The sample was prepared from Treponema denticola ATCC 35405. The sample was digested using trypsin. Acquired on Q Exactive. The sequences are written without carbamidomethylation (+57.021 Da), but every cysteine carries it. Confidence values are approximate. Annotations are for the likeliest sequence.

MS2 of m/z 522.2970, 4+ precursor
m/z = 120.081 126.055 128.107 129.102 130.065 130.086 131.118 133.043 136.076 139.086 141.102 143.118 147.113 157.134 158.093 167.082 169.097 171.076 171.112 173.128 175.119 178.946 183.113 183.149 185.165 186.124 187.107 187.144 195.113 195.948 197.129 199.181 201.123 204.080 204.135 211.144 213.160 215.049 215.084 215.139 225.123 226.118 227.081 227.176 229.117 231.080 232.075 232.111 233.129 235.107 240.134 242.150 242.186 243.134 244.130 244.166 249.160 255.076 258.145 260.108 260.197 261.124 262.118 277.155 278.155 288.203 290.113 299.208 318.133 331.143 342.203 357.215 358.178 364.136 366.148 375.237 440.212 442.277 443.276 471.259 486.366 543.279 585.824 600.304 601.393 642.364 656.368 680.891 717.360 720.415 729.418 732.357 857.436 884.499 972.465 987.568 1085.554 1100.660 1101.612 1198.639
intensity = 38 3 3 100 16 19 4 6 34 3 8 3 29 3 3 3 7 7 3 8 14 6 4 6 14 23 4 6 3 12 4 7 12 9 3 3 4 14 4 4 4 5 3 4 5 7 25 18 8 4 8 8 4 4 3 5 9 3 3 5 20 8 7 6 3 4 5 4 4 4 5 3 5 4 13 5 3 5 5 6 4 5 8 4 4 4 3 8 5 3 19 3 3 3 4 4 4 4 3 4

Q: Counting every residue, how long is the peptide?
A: Residues: 18.

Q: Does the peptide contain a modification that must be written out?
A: None to report.

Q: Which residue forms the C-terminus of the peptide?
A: That is lysine (K).

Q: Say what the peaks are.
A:
  129.10 y1-H2O
  130.09 y1-NH3
  133.04 imm C(cam)
  136.08 imm Y
  147.11 y1
  187.14 y3++
  204.08 a2
  232.08 b2
  242.19 y2-H2O
  260.20 y2
  299.21 int. LGK
  331.14 b3
  342.20 int. DLL
  357.22 int. KDL
  358.18 int. PPY
  471.26 int. PPYI
  486.37 y4
  600.30 int. PPYIE
  601.39 y5
  680.89 y11++
  720.42 y12-H2O++
  729.42 y12++
  987.57 y8
  1100.66 y9

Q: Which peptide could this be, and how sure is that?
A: ACVLGKPPYIEEKDLLLK
ID confidence: 99%

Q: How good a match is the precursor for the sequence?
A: The deviation from the calculated m/z of 522.2959 is +2.2 ppm.

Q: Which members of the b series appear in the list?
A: b2 and b3.